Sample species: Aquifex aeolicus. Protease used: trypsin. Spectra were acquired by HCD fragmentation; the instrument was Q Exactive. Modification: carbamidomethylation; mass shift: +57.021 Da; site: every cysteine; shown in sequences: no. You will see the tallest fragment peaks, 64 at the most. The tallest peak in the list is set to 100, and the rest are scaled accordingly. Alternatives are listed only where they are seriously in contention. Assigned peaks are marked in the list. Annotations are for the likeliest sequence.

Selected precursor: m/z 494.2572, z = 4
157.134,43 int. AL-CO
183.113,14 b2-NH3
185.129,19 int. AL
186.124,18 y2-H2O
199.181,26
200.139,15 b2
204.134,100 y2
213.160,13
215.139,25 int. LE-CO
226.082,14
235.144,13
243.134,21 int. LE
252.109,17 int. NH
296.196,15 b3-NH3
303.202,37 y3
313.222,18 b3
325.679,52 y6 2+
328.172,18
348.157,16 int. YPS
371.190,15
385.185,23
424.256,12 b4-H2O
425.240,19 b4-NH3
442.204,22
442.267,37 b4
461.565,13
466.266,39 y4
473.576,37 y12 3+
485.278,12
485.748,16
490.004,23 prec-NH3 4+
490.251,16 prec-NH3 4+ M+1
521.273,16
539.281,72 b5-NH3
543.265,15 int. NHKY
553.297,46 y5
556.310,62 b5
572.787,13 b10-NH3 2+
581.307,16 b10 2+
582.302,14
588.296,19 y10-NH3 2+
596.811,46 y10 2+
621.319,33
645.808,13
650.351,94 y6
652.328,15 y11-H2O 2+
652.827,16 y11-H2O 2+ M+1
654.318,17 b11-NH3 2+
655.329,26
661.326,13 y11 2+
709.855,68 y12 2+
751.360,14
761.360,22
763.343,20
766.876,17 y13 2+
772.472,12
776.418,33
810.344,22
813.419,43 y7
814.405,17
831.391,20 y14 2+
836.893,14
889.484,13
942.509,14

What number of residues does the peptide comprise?
Length: 17 residues.

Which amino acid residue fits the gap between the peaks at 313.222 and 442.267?
The gap equals 129.045 and corresponds to glutamate (E), which has a residue mass of 129.043.

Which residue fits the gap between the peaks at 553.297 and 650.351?
Spacing 97.054 -> proline (P), residue mass 97.053.

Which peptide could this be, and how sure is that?
KALENPENHKYPSYVGK (0.99)

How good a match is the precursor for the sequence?
m/z (calc) = 494.2574; error = -0.5 ppm.

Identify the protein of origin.
LL-diaminopimelate aminotransferase (dapL, O66630), residues 55 to 71.

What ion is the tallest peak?
m/z 204.134 is labelled y2, which refers to the last 2 residues (GK), charge 1+.